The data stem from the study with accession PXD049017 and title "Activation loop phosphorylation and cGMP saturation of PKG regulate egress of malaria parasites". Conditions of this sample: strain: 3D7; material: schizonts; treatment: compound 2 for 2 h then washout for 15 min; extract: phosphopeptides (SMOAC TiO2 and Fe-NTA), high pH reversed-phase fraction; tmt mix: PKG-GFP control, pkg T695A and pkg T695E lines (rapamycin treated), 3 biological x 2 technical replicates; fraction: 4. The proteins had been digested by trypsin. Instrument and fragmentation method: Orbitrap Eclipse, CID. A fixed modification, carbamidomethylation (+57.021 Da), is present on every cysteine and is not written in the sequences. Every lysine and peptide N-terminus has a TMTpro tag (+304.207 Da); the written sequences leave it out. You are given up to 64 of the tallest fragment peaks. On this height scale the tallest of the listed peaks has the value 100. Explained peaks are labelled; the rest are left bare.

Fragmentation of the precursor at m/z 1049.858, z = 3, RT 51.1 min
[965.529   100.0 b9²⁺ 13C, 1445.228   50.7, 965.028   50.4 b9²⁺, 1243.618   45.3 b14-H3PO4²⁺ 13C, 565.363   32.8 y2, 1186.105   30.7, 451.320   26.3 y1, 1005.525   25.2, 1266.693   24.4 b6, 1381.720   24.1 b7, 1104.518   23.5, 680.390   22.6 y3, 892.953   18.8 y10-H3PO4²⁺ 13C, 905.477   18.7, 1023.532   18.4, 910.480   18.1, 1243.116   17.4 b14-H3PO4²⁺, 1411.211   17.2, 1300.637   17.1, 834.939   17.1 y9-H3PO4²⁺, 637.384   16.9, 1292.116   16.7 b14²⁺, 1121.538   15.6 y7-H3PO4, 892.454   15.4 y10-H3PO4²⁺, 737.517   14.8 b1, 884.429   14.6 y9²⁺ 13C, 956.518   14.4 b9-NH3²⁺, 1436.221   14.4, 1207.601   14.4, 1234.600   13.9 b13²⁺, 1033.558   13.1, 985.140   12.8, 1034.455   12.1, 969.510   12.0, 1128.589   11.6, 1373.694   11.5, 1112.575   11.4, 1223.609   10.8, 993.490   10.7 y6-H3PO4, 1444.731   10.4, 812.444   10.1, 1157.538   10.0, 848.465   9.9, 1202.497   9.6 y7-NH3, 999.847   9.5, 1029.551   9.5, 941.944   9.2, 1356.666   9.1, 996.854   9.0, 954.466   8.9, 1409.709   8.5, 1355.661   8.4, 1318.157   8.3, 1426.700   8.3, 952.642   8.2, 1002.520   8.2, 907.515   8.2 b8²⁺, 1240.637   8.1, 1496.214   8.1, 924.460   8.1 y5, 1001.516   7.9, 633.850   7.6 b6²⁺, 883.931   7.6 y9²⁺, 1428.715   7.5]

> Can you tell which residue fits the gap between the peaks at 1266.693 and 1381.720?
The separation is 115.027, consistent with aspartate (D) at residue mass 115.027.

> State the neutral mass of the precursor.
That works out to 3146.552 Da: (m/z − 1.00728) × 3.

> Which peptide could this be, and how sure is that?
{"KGENNDDKDQS[+79.9663]EDDNK": 0.99}

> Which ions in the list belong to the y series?
y1, y2, y3, y5 and y9.